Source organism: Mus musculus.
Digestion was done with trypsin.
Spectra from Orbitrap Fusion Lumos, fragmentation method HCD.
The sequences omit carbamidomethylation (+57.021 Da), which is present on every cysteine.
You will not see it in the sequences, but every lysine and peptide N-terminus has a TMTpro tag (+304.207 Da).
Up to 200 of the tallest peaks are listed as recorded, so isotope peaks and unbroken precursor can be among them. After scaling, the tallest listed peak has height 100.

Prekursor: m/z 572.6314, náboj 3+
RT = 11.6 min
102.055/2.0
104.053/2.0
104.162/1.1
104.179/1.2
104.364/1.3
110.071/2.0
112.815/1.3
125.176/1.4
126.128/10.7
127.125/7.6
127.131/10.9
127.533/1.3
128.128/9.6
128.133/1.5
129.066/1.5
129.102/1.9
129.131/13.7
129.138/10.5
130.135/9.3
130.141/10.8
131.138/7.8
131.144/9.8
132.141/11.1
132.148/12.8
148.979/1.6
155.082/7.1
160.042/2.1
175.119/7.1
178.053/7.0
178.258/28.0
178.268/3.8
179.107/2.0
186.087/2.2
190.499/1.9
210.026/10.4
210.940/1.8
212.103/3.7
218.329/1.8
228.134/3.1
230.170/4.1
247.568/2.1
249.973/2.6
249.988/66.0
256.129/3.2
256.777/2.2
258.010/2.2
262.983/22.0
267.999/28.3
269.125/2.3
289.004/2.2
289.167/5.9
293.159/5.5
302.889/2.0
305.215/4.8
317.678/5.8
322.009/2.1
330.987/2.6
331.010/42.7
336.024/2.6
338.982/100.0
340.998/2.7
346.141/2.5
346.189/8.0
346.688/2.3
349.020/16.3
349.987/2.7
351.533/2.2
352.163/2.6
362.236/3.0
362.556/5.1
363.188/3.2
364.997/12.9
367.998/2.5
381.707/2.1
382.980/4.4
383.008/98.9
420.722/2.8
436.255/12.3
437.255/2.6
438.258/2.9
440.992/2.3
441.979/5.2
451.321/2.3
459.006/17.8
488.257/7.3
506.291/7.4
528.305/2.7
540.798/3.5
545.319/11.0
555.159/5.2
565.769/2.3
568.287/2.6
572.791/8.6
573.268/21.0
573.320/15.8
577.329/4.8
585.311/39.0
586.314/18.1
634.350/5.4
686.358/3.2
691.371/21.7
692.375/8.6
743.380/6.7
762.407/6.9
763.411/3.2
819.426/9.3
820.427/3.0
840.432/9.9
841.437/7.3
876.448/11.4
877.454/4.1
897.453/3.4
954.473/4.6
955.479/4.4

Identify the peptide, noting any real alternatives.
GSGAGGAGGPGTPGGAQR, probability 99%

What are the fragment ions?
y1 (175.119), y5 (488.257), y6 (585.311), y6++ (293.159), y7 (686.358), y8 (743.380), y9 (840.432), y9++ (420.722), y10 (897.453), y11 (954.473), b1 (362.236), b3 (506.291), b4 (577.329), b5 (634.350), b6 (691.371), b7 (762.407), b8 (819.426), b9 (876.448), y6-NH3 (568.287), y8-H2O++ (363.188), GAG internal (186.087), GGP internal (212.103), PGT internal (256.129), GGPG internal (269.125), whole tag (305.215), reporter ion (126.128), reporter ion (127.125), reporter ion (127.131), reporter ion (128.128), reporter ion (128.133), reporter ion (129.131), reporter ion (129.138), reporter ion (130.135), reporter ion (130.141), reporter ion (131.138), reporter ion (131.144), reporter ion (132.141), reporter ion (132.148), y6 13C (586.314), b6 13C (692.375), b7 13C (763.411), b8 13C (820.427), y9 13C (841.437), b9 13C (877.454), y11 13C (955.479)

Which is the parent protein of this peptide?
Ras-interacting protein 1 (Rasip1, Q3U0S6), residues 97 to 114.

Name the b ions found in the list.
b1, b3, b4, b5, b6, b7, b8 and b9.

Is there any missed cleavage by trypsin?
No, none.

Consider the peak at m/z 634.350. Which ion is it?
Ion: b5. m/z: 634.350. Corresponds to the first 5 residues (GSGAG), charge 1+.